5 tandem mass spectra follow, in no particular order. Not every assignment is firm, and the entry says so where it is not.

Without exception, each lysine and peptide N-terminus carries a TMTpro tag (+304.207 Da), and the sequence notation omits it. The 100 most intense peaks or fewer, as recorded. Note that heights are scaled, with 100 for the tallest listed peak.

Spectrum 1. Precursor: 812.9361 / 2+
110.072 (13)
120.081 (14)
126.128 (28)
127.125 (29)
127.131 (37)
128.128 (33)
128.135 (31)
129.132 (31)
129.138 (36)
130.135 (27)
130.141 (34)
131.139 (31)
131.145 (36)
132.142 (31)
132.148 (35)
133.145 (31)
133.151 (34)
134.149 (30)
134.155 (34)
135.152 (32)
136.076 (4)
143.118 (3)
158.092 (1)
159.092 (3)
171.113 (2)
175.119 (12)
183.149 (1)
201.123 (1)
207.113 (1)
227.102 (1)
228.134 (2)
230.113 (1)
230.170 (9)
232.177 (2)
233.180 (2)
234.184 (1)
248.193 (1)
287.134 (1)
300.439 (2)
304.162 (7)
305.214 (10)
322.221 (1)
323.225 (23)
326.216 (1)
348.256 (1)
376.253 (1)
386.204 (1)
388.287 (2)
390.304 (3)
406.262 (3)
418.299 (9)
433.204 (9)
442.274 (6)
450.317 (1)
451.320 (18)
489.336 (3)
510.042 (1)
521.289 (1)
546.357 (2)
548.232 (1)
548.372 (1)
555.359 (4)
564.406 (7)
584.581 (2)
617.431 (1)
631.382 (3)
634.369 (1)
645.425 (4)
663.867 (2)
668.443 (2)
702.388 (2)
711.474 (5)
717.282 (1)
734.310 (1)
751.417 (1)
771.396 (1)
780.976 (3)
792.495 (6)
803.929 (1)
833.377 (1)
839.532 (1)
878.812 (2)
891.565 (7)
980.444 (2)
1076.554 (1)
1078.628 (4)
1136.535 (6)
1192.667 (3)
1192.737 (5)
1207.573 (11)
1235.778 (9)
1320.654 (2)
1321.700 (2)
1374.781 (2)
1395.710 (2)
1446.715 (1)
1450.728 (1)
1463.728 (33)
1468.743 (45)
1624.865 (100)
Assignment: LAGVFVWDEER (very high)
Calculated monoisotopic mass: 1623.8581 Da; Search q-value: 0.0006; Protein match: StAR-related lipid transfer protein 7, mitochondrial (STARD7, Q9NQZ5); Taxon: Homo sapiens; Residues whose order the peaks leave open: none
Peaks accounted for: 120.08 imm F, 126.13 tag reporter, 127.13 tag reporter, 127.13 tag reporter, 128.13 tag reporter, 128.14 tag reporter, 129.13 tag reporter, 129.14 tag reporter, 130.14 tag reporter, 130.14 tag reporter, 131.14 tag reporter, 131.15 tag reporter, 132.14 tag reporter, 132.15 tag reporter, 133.15 tag reporter, 133.15 tag reporter, 134.15 tag reporter, 134.16 tag reporter, 135.15 tag reporter, 158.09 y1-17, 159.09 imm W, 175.12 y1, 228.13 int(AGV), 287.13 y2-17, 304.16 y2, 305.21 intact tag, 390.30 a1, 418.30 b1, 433.20 y3, 489.34 b2, 546.36 b3, 548.23 y4, 617.43 a4, 645.43 b4, 717.28 y5-17, 734.31 y5, 792.50 b5, 803.93 precursor-18^2, 833.38 y6, 891.57 b6, 980.44 y7, 1136.54 y9, 1192.67 b8, 1207.57 y10, 1321.70 b9, 1624.87 precursor

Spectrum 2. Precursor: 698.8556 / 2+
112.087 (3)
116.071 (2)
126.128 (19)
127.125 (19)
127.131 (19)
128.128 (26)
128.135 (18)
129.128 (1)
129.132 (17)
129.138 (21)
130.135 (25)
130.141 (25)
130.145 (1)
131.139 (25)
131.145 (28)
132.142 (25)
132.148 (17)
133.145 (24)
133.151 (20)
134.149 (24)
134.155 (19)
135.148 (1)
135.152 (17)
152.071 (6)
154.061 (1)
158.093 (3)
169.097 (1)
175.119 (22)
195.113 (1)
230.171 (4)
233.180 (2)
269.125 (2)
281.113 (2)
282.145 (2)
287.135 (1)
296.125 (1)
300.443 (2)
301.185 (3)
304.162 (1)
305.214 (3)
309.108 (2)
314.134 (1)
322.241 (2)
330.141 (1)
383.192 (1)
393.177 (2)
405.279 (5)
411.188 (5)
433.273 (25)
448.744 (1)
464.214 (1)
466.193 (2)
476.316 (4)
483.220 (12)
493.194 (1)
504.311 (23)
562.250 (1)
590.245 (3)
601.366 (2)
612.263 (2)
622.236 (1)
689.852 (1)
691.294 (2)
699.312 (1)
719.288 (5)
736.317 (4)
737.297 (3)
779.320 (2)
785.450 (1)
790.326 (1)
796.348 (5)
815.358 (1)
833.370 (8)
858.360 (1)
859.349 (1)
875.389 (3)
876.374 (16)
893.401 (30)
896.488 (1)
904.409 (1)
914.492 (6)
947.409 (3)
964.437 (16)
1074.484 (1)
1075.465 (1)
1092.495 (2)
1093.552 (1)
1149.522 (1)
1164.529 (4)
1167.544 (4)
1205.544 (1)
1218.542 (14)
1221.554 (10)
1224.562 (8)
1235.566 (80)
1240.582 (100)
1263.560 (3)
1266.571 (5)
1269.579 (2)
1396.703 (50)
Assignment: unknown

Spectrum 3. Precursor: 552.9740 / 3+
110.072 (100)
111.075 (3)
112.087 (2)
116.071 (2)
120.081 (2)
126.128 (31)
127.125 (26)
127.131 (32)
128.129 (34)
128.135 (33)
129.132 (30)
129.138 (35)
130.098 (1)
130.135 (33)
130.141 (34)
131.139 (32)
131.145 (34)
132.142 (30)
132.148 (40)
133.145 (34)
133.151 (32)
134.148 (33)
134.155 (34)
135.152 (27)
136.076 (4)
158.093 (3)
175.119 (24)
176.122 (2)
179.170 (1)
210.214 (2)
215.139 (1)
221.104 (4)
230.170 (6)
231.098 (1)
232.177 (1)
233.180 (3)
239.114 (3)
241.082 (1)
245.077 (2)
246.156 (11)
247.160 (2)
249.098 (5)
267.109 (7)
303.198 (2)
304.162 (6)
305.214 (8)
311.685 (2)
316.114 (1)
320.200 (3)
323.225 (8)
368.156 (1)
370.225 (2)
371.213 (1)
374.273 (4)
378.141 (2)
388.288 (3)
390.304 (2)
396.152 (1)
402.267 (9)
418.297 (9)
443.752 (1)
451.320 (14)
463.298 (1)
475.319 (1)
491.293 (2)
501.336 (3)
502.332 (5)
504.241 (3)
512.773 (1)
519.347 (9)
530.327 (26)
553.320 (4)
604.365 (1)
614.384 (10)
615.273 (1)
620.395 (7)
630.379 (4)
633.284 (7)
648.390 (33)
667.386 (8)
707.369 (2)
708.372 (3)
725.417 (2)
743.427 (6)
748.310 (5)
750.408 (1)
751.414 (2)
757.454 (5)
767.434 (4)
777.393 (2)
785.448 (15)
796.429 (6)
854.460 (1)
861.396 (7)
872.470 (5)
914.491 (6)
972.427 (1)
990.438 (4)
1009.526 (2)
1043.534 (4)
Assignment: LTEHQ(deam)EYK (very high)
Calculated monoisotopic mass: 1655.9016 Da; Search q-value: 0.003; Protein match: Titin (TTN, Q8WZ42); Taxon: Homo sapiens; Residues whose order the peaks leave open: none
Peaks accounted for: 110.07 imm H, 111.08 imm H M+1, 126.13 tag reporter, 127.13 tag reporter, 127.13 tag reporter, 128.13 tag reporter, 128.14 tag reporter, 129.13 tag reporter, 129.14 tag reporter, 130.14 tag reporter, 130.14 tag reporter, 131.14 tag reporter, 131.15 tag reporter, 132.14 tag reporter, 132.15 tag reporter, 133.15 tag reporter, 133.15 tag reporter, 134.15 tag reporter, 134.16 tag reporter, 135.15 tag reporter, 136.08 imm Y, 231.10 int(TE), 239.11 int(EH-28), 249.10 int(EH-18), 267.11 int(EH), 305.21 intact tag, 368.16 int(TEH), 378.14 int(EHQ(deam)-18), 390.30 a1, 396.15 int(EHQ(deam)), 418.30 b1, 451.32 y1, 501.34 b2-18, 519.35 b2, 614.38 y2, 620.40 a3, 630.38 b3-18, 648.39 b3, 725.42 y3-18, 743.43 y3, 757.45 a4, 767.43 b4-18, 785.45 b4, 854.46 y4-18, 872.47 y4, 914.49 b5, 1009.53 y5, 1043.53 b6

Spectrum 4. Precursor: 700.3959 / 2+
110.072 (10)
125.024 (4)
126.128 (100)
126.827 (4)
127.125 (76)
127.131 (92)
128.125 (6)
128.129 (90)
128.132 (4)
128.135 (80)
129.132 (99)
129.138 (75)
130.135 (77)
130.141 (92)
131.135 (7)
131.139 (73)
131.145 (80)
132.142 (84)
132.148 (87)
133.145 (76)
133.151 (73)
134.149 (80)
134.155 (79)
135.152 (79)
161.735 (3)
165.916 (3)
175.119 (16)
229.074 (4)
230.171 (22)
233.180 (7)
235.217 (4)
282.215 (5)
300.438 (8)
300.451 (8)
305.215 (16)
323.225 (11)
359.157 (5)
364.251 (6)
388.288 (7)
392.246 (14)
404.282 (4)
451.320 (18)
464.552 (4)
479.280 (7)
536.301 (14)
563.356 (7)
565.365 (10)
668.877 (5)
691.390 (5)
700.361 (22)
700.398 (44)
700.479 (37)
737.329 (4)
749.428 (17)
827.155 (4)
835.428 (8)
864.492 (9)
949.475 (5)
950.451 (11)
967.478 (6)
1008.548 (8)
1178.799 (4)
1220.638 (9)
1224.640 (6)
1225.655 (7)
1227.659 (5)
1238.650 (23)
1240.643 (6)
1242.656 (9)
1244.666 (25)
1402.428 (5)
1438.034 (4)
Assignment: SSGPW(ox)NK (low) or SSGP(ox)WNK (very low)
Peaks accounted for, assuming the first: 126.13 tag reporter, 127.13 tag reporter, 127.13 tag reporter, 128.13 tag reporter, 128.13 tag reporter, 128.13 tag reporter, 128.14 tag reporter, 129.13 tag reporter, 129.14 tag reporter, 130.14 tag reporter, 130.14 tag reporter, 131.14 tag reporter, 131.14 tag reporter, 131.15 tag reporter, 132.14 tag reporter, 132.15 tag reporter, 133.15 tag reporter, 133.15 tag reporter, 134.15 tag reporter, 134.16 tag reporter, 135.15 tag reporter, 305.22 intact tag, 364.25 a1, 392.25 b1, 451.32 y1, 479.28 b2, 536.30 b3, 565.37 y2, 691.39 precursor-18^2, 700.40 precursor^2, 749.43 y3-18, 835.43 b5, 864.49 y4, 949.48 b6, 1008.55 y6

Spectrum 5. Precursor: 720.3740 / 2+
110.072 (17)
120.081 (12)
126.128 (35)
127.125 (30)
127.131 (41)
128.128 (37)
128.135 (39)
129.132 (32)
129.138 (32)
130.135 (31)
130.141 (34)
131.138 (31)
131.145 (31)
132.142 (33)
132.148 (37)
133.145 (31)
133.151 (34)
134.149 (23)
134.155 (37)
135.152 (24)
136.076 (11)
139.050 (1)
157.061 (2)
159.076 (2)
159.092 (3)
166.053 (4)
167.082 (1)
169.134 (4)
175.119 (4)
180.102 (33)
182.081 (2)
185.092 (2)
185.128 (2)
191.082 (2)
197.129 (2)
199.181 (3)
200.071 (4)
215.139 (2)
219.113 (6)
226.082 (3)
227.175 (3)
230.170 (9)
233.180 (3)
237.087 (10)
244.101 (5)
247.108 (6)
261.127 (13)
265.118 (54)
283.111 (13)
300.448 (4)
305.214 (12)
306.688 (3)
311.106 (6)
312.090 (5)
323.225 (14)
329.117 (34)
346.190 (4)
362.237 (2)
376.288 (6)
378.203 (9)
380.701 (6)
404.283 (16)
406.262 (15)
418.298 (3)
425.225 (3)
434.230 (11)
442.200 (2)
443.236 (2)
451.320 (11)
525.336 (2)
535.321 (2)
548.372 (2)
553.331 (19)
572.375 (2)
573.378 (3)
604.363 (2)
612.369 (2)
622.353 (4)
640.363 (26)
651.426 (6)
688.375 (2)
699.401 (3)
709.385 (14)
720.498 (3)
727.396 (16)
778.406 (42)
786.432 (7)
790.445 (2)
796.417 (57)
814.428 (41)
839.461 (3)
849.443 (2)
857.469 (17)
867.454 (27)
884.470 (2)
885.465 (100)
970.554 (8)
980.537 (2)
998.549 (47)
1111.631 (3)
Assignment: TFSSSALLM(ox)Y (very high)
Calculated monoisotopic mass: 1438.7339 Da; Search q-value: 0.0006; Protein match: Laminin subunit alpha-2 (LAMA2, P24043); Taxon: Homo sapiens; Residues whose order the peaks leave open: none
Peaks accounted for: 120.08 imm F, 126.13 tag reporter, 127.13 tag reporter, 127.13 tag reporter, 128.13 tag reporter, 128.14 tag reporter, 129.13 tag reporter, 129.14 tag reporter, 130.14 tag reporter, 130.14 tag reporter, 131.14 tag reporter, 131.15 tag reporter, 132.14 tag reporter, 132.15 tag reporter, 133.15 tag reporter, 133.15 tag reporter, 134.15 tag reporter, 134.16 tag reporter, 135.15 tag reporter, 136.08 imm Y, 159.08 int(SA), 182.08 y1, 185.13 int(AL), 199.18 int(LL-28), 227.18 int(LL), 261.13 int(LM(ox)), 265.12 y2-64, 305.21 intact tag, 311.11 y2-18, 329.12 y2, 378.20 y3-64, 406.26 b1, 442.20 y3, 525.34 a2, 535.32 b2-18, 553.33 b2, 612.37 a3, 622.35 b3-18, 640.36 b3, 688.38 precursor-64^2, 699.40 a4, 709.39 b4-18, 727.40 b4, 786.43 a5, 796.42 b5-18, 814.43 b5, 857.47 a6, 867.45 b6-18, 885.47 b6, 970.55 a7, 980.54 b7-18, 998.55 b7, 1111.63 b8

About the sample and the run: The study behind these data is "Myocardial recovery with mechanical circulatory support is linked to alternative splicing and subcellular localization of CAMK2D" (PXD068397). Organism of origin: Homo sapiens. The study seeks molecular signatures of myocardial recovery (reverse remodeling) after left ventricular assist device support in heart failure. Paired pre- and post-LVAD myocardial samples from responders and non-responders, plus non-failing control hearts, were profiled by RNA-seq and TMT proteomics and phosphoproteomics, with follow-up in rodent cardiomyocytes and engineered heart tissues. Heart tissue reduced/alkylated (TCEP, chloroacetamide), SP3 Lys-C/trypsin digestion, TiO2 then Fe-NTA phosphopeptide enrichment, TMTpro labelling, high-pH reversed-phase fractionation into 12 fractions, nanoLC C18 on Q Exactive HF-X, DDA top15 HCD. Proteolysis: trypsin. Instrument used: Q Exactive HF-X. Fragment peaks have been charge-reduced to 1+ wherever their charge could be determined.